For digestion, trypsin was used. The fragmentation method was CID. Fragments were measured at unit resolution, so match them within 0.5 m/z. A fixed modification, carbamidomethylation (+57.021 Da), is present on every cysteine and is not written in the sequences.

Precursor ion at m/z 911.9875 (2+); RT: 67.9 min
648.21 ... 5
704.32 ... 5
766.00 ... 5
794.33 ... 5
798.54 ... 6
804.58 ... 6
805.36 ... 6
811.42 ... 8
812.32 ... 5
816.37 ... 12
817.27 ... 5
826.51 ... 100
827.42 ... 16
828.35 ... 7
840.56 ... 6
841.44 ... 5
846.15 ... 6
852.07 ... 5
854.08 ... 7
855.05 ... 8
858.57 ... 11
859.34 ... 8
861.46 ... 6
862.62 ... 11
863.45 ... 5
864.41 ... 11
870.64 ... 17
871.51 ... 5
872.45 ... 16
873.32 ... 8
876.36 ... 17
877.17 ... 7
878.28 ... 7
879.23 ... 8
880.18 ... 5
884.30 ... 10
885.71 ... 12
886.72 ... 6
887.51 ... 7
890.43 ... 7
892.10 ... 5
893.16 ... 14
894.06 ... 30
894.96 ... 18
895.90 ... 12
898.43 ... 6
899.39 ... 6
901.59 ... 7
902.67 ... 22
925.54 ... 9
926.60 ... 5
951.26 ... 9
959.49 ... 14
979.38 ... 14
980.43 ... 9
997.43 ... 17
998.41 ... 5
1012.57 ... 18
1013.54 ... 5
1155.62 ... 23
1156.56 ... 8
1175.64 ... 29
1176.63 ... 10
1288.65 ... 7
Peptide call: YEGGQIYSVPLGGTILR (fairly high, 90%)
Formula: C83H131N21O25
Monoisotopic mass: 1821.9625 Da
Precursor error: -1.1 ppm
Explained intensity: 37%
Backbone bonds with an ion: 5 of 16
Precursor neutral mass: 1821.960 Da
Explained peaks: 648.21 = b6, 794.33 = b7-NH3, 811.42 = b7, 812.32 = b7+i, 826.51 = y8, 827.42 = y8+i, 898.43 = b8, 925.54 = y9, 926.60 = y9+i, 979.38 = b9-H2O, 997.43 = b9, 998.41 = b9+i, 1012.57 = y10, 1013.54 = y10+i, 1175.64 = y11, 1176.63 = y11+i, 1288.65 = y12